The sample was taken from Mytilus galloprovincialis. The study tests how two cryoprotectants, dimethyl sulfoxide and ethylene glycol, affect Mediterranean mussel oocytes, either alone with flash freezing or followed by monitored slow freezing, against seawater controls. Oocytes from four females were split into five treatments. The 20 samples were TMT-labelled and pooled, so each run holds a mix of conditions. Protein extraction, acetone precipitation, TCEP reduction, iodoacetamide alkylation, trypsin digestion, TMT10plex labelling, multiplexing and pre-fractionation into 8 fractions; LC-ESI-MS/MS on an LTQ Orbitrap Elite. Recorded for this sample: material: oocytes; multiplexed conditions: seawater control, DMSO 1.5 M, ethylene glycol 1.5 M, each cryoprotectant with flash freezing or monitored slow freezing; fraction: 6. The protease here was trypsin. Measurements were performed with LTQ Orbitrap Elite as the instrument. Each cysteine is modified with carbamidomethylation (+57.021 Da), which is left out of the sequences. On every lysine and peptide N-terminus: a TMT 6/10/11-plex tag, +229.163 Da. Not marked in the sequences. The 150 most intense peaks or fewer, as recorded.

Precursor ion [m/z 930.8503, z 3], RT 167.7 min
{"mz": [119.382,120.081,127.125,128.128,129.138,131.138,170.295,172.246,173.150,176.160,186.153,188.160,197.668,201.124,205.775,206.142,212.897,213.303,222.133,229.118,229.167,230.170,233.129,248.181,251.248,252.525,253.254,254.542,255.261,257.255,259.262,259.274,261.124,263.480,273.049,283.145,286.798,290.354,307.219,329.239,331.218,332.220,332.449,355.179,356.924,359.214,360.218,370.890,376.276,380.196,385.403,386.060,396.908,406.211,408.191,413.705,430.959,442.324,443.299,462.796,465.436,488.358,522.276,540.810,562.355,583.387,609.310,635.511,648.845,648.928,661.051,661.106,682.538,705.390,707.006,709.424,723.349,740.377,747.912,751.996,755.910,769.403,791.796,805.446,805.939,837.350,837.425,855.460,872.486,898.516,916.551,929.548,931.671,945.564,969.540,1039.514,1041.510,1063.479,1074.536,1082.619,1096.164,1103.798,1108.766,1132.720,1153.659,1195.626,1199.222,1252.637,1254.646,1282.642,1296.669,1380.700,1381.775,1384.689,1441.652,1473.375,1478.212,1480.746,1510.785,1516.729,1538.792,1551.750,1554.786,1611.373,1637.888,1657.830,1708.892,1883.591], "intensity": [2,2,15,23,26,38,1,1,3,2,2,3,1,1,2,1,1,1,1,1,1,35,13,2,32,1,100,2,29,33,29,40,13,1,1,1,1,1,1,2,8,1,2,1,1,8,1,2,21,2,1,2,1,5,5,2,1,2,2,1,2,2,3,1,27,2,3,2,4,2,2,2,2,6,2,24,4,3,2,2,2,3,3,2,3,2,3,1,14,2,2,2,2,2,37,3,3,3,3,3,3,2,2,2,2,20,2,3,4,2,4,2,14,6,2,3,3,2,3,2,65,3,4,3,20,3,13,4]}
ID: EYSNKDTLEVALPYFWK (confidence 0.99)
Calculated mass: 2789.5249 Da; Mass error: +1.5 ppm; Matched intensity: 48%; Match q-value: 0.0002; Measured neutral mass: 2789.529 Da; Residues the ladder does not order: none
Peaks accounted for:
1538.792 → b9
131.138 → reporter
969.540 → y5
230.170 → whole tag
562.355 → y2
129.138 → reporter
709.424 → y3
128.128 → reporter
376.276 → y1
1637.888 → b10
1195.626 → b6
127.125 → reporter
1381.775 → y9
872.486 → y4
1708.892 → b11
359.214 → b1
331.218 → a1
705.390 → b8 2+
408.191 → int PYF
648.845 → b7 2+
723.349 → b4
1296.669 → b7
609.310 → b3
1082.619 → y6
522.276 → b2
1153.659 → y7
120.081 → imm(F)
540.810 → b5 2+
855.460 → y4-NH3
360.218 → b1 M+1
332.220 → a1 M+1